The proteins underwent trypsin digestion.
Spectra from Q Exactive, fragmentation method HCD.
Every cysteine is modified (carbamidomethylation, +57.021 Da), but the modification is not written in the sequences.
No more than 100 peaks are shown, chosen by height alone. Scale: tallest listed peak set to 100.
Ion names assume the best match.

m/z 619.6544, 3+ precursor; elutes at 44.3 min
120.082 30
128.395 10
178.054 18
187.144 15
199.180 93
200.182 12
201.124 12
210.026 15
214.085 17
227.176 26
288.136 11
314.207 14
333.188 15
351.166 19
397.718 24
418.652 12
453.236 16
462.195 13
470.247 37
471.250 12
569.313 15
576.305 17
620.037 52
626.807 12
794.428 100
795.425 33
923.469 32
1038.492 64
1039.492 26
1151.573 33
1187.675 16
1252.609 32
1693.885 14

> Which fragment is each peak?
imm. F	120.082
a2	199.180
a2 isotope	200.182
internal LS	201.124
b2	227.176
b3	314.207
y3	333.188
y7²⁺	397.718
y8-H2O²⁺	453.236
y4	470.247
y4 isotope	471.250
y5	569.313
y11²⁺	626.807
y7	794.428
y7 isotope	795.425
y8	923.469
y9	1038.492
y9 isotope	1039.492
y10	1151.573
y11	1252.609

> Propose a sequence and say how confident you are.
LLSSGFTLDEPQVHASR [99%]

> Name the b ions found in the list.
b2 and b3.